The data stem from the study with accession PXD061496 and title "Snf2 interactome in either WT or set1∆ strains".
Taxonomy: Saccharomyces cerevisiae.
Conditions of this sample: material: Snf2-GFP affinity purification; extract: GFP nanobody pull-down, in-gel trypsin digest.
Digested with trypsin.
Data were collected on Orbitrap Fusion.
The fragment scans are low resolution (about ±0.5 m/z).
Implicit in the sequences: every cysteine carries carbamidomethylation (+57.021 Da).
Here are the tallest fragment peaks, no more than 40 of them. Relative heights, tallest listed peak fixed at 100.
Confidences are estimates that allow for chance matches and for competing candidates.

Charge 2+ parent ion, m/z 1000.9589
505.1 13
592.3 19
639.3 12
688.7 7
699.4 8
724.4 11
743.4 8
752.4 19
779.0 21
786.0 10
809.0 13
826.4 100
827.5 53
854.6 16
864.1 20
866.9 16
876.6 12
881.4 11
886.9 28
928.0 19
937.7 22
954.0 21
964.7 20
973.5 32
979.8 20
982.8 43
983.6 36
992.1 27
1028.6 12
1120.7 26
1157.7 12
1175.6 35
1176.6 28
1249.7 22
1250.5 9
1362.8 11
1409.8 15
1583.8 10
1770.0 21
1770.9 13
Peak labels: 592.3 y6; 639.3 b6; 724.4 a7; 752.4 b7; 779.0 y14^2; 826.4 y8; 827.5 y8+i; 881.4 b8; 973.5 y9; 992.1 p-18^2; 1028.6 b9; 1120.7 y10; 1157.7 b10-18; 1175.6 b10; 1176.6 b10+i; 1249.7 y11; 1250.5 y11+i; 1362.8 y12; 1409.8 b12; 1583.8 b14; 1770.0 b16; 1770.9 b16+i
Hits: {"LTDDGHLEFFPHSSAN(+0.98)GR": "95%"}
Mods: deamidation on N16
Chemical formula: C87H125N25O30
Calculated mass: 1999.9024 Da
Precursor error: +0.4 ppm
Explained intensity: 61%
Bond coverage: 9 of 17
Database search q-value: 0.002
Protein match: Eukaryotic translation initiation factor 4E (CDC33, P07260)
Taxon: Saccharomyces cerevisiae
Order not shown by the fragments: L1-D4, G5-H6, P11-H12, A15-N16, G17-R18